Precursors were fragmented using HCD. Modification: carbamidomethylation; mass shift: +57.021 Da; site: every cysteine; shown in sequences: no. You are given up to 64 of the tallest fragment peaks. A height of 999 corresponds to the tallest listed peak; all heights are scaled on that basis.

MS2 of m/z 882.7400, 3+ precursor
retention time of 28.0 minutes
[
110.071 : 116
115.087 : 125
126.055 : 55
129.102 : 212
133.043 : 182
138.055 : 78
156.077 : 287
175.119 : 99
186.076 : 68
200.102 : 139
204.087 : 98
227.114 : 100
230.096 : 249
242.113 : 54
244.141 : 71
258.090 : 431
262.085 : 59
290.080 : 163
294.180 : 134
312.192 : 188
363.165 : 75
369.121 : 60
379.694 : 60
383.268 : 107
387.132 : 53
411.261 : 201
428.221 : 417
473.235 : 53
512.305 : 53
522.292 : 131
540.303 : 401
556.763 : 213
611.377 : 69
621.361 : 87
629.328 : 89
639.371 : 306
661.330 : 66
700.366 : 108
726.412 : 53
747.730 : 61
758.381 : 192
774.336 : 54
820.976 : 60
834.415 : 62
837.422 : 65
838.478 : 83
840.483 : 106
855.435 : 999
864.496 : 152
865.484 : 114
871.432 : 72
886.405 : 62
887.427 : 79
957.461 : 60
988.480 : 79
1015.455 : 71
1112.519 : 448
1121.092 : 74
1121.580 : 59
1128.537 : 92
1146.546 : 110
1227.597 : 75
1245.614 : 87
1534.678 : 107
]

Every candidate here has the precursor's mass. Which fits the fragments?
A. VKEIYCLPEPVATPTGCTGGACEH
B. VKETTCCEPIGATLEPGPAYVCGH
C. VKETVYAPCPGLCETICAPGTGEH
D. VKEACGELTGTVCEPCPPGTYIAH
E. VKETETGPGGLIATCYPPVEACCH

D = VKEACGELTGTVCEPCPPGTYIAH. b and y ions matched in the spectrum: 2 for A, 1 for B, 1 for C, 14 for D and 1 for E.

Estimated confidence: near certain, 99%
Peak identities: 156.077 -> y1 | 227.114 -> y2 | 661.330 -> y6 | 758.381 -> y7 | 379.694 -> y7 2+ | 855.435 -> y8 | 428.221 -> y8 2+ | 1112.519 -> y10 | 556.763 -> y10 2+ | 887.427 -> b8 | 988.480 -> b9 | 1146.546 -> b11 | 1245.614 -> b12 | 1534.678 -> b14 | 837.422 -> y8-H2O | 1128.537 -> b11-H2O | 1227.597 -> b12-H2O | 230.096 -> internal PC-CO | 258.090 -> internal PC | 262.085 -> internal CE-CO | 290.080 -> internal CE | 369.121 -> internal CEP-H2O | 387.132 -> internal CEP | 629.328 -> internal PPGTYI | 110.071 -> immonium H | 133.043 -> immonium C(cam)